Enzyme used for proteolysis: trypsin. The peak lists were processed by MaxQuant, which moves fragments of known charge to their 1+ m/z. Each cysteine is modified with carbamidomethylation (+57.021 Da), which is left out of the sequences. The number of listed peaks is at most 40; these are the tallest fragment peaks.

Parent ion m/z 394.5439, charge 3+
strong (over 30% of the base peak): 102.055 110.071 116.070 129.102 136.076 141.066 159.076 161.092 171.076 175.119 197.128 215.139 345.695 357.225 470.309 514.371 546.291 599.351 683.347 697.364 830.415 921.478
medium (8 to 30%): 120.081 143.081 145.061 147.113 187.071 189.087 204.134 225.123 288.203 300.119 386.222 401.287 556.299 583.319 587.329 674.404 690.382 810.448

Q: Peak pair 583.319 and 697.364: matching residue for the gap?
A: The residue matching the gap of 114.045 is asparagine (N), residue mass 114.043.

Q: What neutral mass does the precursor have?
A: First m/z − 1.00728, then × 3: 1180.610 Da.

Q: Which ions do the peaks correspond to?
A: [(147.113, "y1"), (204.134, "y2"), (583.319, "y5"), (697.364, "y6"), (810.448, "y7"), (129.102, "y1-H2O"), (921.478, "y8-H2O"), (225.123, "b2-H2O"), (102.055, "a1"), (215.139, "a2"), (110.071, "immonium H")]

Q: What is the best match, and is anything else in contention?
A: ELELNHLEGK, 0.99

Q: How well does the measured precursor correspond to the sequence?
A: The expected m/z is 394.5435, making the error +0.9 ppm.

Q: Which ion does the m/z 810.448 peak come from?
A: The peak at m/z 810.448 comes from y7, that is, the last 7 residues (LNHLEGK), charge 1+.

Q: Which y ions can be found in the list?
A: y1, y2, y5, y6 and y7.